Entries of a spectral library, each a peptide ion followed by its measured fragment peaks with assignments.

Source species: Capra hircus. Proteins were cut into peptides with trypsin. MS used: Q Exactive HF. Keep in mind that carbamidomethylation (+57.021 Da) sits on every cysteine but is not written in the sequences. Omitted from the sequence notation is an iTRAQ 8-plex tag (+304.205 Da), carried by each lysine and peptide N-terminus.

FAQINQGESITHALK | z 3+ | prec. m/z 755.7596
moz 101.071 | h 100.0 | label Q immonium
moz 110.071 | h 57.0 | label H immonium
moz 129.066 | h 8.2
moz 132.076 | h 3.6
moz 136.076 | h 9.8
moz 139.086 | h 6.4
moz 141.093 | h 13.8
moz 143.103 | h 5.1
moz 145.101 | h 18.5
moz 147.109 | h 25.2
moz 159.104 | h 6.3
moz 163.112 | h 11.3
moz 171.313 | h 4.3
moz 171.378 | h 6.2
moz 175.120 | h 20.2
moz 191.119 | h 34.1
moz 197.129 | h 12.7
moz 200.104 | h 19.8
moz 201.182 | h 45.6
moz 202.183 | h 3.7
moz 203.184 | h 40.9
moz 205.191 | h 16.3
moz 209.104 | h 8.0
moz 212.103 | h 4.1
moz 214.156 | h 12.9
moz 219.113 | h 26.3
moz 219.192 | h 29.9
moz 221.195 | h 25.0
moz 223.202 | h 10.1
moz 224.143 | h 3.8
moz 236.140 | h 7.7
moz 239.112 | h 5.2
moz 261.161 | h 4.4
moz 304.225 | h 4.2
moz 305.210 | h 16.1 | label tag ion
moz 319.179 | h 5.1
moz 323.219 | h 55.1
moz 347.171 | h 39.2
moz 376.247 | h 12.2
moz 386.750 | h 9.0 | label y4^2
moz 420.237 | h 5.6
moz 451.314 | h 34.6 | label y1
moz 529.268 | h 4.5
moz 564.399 | h 29.3 | label y2
moz 635.437 | h 29.3 | label y3
moz 647.340 | h 4.4
moz 662.363 | h 21.3
moz 663.366 | h 31.6
moz 665.360 | h 4.4
moz 689.442 | h 4.9
moz 696.384 | h 5.7
moz 725.368 | h 5.3
moz 772.491 | h 10.4 | label y4
moz 782.468 | h 10.8
moz 819.428 | h 4.7
moz 873.545 | h 6.5 | label y5
moz 903.513 | h 7.6
moz 912.499 | h 4.1
moz 992.486 | h 5.3
moz 996.501 | h 7.6
moz 1073.654 | h 4.2 | label y7
moz 1113.606 | h 4.6
moz 1171.620 | h 5.3
moz 1205.639 | h 9.0
moz 1258.631 | h 5.1
moz 1259.729 | h 5.8 | label y9
moz 1367.765 | h 4.5
moz 1501.806 | h 5.9 | label y11
moz 1502.831 | h 3.9
moz 1614.897 | h 4.5 | label y12
Confidence: near certain, 99%

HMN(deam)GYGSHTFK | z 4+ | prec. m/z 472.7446
moz 101.071 | h 1.4
moz 104.053 | h 12.6 | label M immonium
moz 110.071 | h 100.0 | label H immonium
moz 127.050 | h 1.3 | label internal GS-H2O
moz 129.102 | h 1.5
moz 136.076 | h 10.7 | label Y immonium
moz 139.087 | h 2.0
moz 141.091 | h 5.5
moz 141.104 | h 1.6
moz 143.104 | h 2.0
moz 145.061 | h 1.2 | label internal GS
moz 145.101 | h 6.5
moz 147.109 | h 8.5
moz 149.116 | h 2.8
moz 153.108 | h 22.6
moz 156.076 | h 1.2
moz 157.097 | h 1.5
moz 159.104 | h 3.1
moz 160.088 | h 1.1
moz 163.096 | h 1.2
moz 163.111 | h 2.7
moz 164.081 | h 1.3
moz 165.119 | h 1.1
moz 175.119 | h 1.0
moz 179.092 | h 1.2
moz 193.111 | h 1.4
moz 197.104 | h 1.4 | label internal SH-CO
moz 201.183 | h 9.8
moz 203.184 | h 8.1
moz 205.190 | h 3.8
moz 207.640 | h 4.8
moz 215.121 | h 1.0
moz 219.193 | h 6.9
moz 221.097 | h 1.4
moz 221.130 | h 3.1
moz 221.195 | h 5.3
moz 221.638 | h 16.4 | label b1^2
moz 223.201 | h 3.5
moz 225.098 | h 2.5 | label internal SH
moz 239.114 | h 1.4 | label internal HT
moz 287.159 | h 1.4 | label b2^2
moz 296.163 | h 1.3
moz 305.208 | h 5.8 | label tag ion
moz 321.668 | h 1.2
moz 323.220 | h 2.3
moz 344.671 | h 5.2 | label b3^2
moz 373.183 | h 2.1 | label b4^2
moz 384.132 | h 1.0
moz 409.746 | h 3.2 | label y4-H2O^2
moz 414.273 | h 4.2 | label a1
moz 418.752 | h 1.6 | label y4^2
moz 431.710 | h 1.5
moz 433.268 | h 1.2
moz 440.718 | h 1.9
moz 442.268 | h 12.2 | label b1
moz 451.315 | h 10.1 | label y1
moz 469.230 | h 1.1
moz 483.223 | h 2.1 | label b6^2
moz 483.731 | h 1.6
moz 517.736 | h 1.4 | label b7-H2O^2
moz 526.744 | h 1.0 | label b7^2
moz 573.303 | h 2.0 | label b2
moz 591.809 | h 1.5 | label y8-H2O^2
moz 598.382 | h 6.4 | label y2
moz 699.434 | h 3.9 | label y3
moz 745.352 | h 1.2 | label b4
Confidence: near certain, 99%

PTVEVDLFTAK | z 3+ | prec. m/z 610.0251
moz 101.071 | h 9.2
moz 102.055 | h 37.3 | label E immonium
moz 110.071 | h 46.4
moz 129.103 | h 6.8
moz 130.086 | h 8.8
moz 136.076 | h 16.4
moz 139.086 | h 7.5
moz 141.091 | h 23.9
moz 141.105 | h 7.7
moz 143.108 | h 18.7
moz 145.100 | h 41.7
moz 147.109 | h 49.0
moz 149.117 | h 12.8
moz 153.109 | h 8.5
moz 157.098 | h 5.9
moz 159.104 | h 20.9
moz 163.111 | h 15.8
moz 165.118 | h 5.5
moz 175.119 | h 8.3
moz 176.107 | h 7.7
moz 183.113 | h 11.2
moz 201.124 | h 17.9
moz 201.182 | h 62.0
moz 203.183 | h 39.7
moz 205.190 | h 14.8
moz 206.984 | h 5.1
moz 215.102 | h 6.8
moz 219.193 | h 53.8
moz 221.129 | h 11.7
moz 221.194 | h 37.5
moz 223.201 | h 9.2
moz 227.412 | h 5.8
moz 229.119 | h 12.0
moz 231.114 | h 10.7
moz 233.133 | h 9.1
moz 233.163 | h 8.8
moz 276.167 | h 17.7
moz 278.690 | h 7.0
moz 283.120 | h 8.5
moz 285.126 | h 12.0
moz 292.689 | h 13.1
moz 303.140 | h 5.4
moz 305.209 | h 41.1 | label tag ion
moz 317.169 | h 7.7
moz 321.200 | h 5.8
moz 323.220 | h 8.7
moz 326.134 | h 10.7
moz 356.203 | h 6.3
moz 366.214 | h 7.4
moz 382.188 | h 9.2
moz 384.193 | h 12.0
moz 404.280 | h 10.3
moz 418.293 | h 15.6
moz 434.254 | h 5.3
moz 451.315 | h 100.0 | label y1
moz 485.297 | h 29.4 | label b2-H2O
moz 503.310 | h 41.3 | label b2
moz 513.239 | h 8.3
moz 522.352 | h 52.8 | label y2
moz 528.306 | h 7.1
moz 548.367 | h 9.5
moz 574.380 | h 8.2 | label a3
moz 584.367 | h 13.0 | label b3-H2O
moz 602.379 | h 41.9 | label b3
moz 605.396 | h 5.8 | label y3-H2O
moz 623.401 | h 52.1 | label y3
moz 642.301 | h 6.3
moz 703.434 | h 8.0
moz 731.422 | h 67.9 | label b4
moz 752.466 | h 7.1 | label y4-H2O
moz 770.465 | h 13.5 | label y4
moz 830.492 | h 10.4 | label b5
moz 945.514 | h 90.3 | label b6
moz 1058.591 | h 11.8 | label b7
moz 1059.598 | h 13.2 | label b7 M+1
Confidence: near certain, 99%